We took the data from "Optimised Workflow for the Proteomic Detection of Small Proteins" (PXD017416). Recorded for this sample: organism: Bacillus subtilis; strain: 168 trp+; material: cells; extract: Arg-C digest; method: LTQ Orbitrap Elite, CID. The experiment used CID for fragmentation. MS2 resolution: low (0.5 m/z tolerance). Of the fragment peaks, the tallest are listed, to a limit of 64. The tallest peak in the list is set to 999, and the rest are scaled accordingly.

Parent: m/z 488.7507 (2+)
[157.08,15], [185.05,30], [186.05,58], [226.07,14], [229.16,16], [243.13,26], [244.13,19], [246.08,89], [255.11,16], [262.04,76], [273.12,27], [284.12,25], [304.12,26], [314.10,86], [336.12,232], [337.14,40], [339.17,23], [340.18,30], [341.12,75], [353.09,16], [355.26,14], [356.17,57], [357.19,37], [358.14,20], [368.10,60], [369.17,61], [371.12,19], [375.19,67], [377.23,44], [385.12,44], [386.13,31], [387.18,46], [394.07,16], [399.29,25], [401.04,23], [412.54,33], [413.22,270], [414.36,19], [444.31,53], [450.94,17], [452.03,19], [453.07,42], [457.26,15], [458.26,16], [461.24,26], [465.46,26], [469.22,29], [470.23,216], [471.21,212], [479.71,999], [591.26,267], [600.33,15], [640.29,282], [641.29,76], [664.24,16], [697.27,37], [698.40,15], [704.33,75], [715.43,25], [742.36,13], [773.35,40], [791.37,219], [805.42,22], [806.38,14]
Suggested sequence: ANSITIDDK (very strong, 99%)
Modified residues: none | Formula: C40H69N11O17 | Monoisotopic mass: 975.4873 Da | Error: -0.5 ppm | Share of listed intensity explained: 51% | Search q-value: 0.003 | Stretches of unproven order: A1-N2, D8-K9
Peak assignments:
[157.08,15] <n/a>, [185.05,30] <n/a>, [186.05,58] <b2>, [226.07,14] <n/a>, [229.16,16] <n/a>, [243.13,26] <n/a>, [244.13,19] <n/a>, [246.08,89] <y4++>, [255.11,16] <n/a>, [262.04,76] <y2>, [273.12,27] <b3>, [284.12,25] <n/a>, [304.12,26] <n/a>, [314.10,86] <n/a>, [336.12,232] <n/a>, [337.14,40] <n/a>, [339.17,23] <n/a>, [340.18,30] <n/a>, [341.12,75] <n/a>, [353.09,16] <n/a>, [355.26,14] <n/a>, [356.17,57] <n/a>, [357.19,37] <n/a>, [358.14,20] <n/a>, [368.10,60] <b4-H2O>, [369.17,61] <b4-NH3>, [371.12,19] <n/a>, [375.19,67] <n/a>, [377.23,44] <y3>, [385.12,44] <n/a>, [386.13,31] <b4>, [387.18,46] <n/a>, [394.07,16] <n/a>, [399.29,25] <n/a>, [401.04,23] <n/a>, [412.54,33] <n/a>, [413.22,270] <n/a>, [414.36,19] <n/a>, [444.31,53] <n/a>, [450.94,17] <n/a>, [452.03,19] <n/a>, [453.07,42] <n/a>, [457.26,15] <n/a>, [458.26,16] <n/a>, [461.24,26] <n/a>, [465.46,26] <n/a>, [469.22,29] <b5-H2O>, [470.23,216] <b5-NH3>, [471.21,212] <n/a>, [479.71,999] <precursor-H2O++>, [591.26,267] <y5>, [600.33,15] <b6>, [640.29,282] <n/a>, [641.29,76] <n/a>, [664.24,16] <n/a>, [697.27,37] <b7-H2O>, [698.40,15] <n/a>, [704.33,75] <y6>, [715.43,25] <b7>, [742.36,13] <n/a>, [773.35,40] <y7-H2O>, [791.37,219] <y7>, [805.42,22] <n/a>, [806.38,14] <n/a>